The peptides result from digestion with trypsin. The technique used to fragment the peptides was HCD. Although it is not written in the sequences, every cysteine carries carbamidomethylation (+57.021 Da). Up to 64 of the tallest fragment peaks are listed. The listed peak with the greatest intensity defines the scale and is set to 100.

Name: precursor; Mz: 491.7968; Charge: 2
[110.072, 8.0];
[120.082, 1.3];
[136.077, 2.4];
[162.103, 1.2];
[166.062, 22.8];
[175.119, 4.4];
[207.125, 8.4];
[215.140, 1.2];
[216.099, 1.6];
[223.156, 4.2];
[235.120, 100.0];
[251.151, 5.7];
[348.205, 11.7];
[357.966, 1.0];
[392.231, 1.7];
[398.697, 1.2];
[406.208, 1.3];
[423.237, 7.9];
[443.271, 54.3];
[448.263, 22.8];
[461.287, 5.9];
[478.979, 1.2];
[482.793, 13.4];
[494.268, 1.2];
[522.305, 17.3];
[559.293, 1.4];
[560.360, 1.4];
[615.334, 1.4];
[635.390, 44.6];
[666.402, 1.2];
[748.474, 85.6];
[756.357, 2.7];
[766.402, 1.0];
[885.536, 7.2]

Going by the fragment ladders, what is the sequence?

The precursor appears at m/z 491.7968 with charge 2+; its neutral mass is 981.579 Da.

From the C-terminus, the y series, with water plus one proton (19.018) as its origin:
y1 175.119: +156.101 = R
y3 423.237: +248.118 = a gap that fits F + T (order open)
y4 522.305: +99.068 = V
y5 635.390: +113.085 = L/I
y6 748.474: +113.084 = L/I
y7 885.536: +137.062 = H
Between the last y ion and the whole peptide (MH+): 97.05 = P

Beginning at a proton (1.007), read the b ions from the N-terminus:
b2 235.120: +234.113 = a gap that fits A + Y, or F + S, or H + P (order open)
b3 348.205: +113.085 = L/I
b4 461.287: +113.082 = L/I
b5 560.360: +99.073 = V
Subtracting water and the last b ion from MH+: 404.22 = a gap of unknown composition

Result: PHLLV[248.118 Da]R, incomplete where a mass is shown. Any L could be I.

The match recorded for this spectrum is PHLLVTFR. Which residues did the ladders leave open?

Gap 248.118 -> TF (248.116)
Calculated mass 981.576 Da; observed 981.579 Da.

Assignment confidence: confident, 99%
Peak labels: 110.07: imm. H; 120.08: imm. F; 175.12: y1; 207.13: a2; 223.16: internal-HL-CO; 235.12: b2; 251.15: internal-HL; 348.21: b3; 406.21: y3-NH3; 423.24: y3; 443.27: y7++; 461.29: b4; 482.79: precursor-H2O++; 522.31: y4; 560.36: b5; 635.39: y5; 748.47: y6; 885.54: y7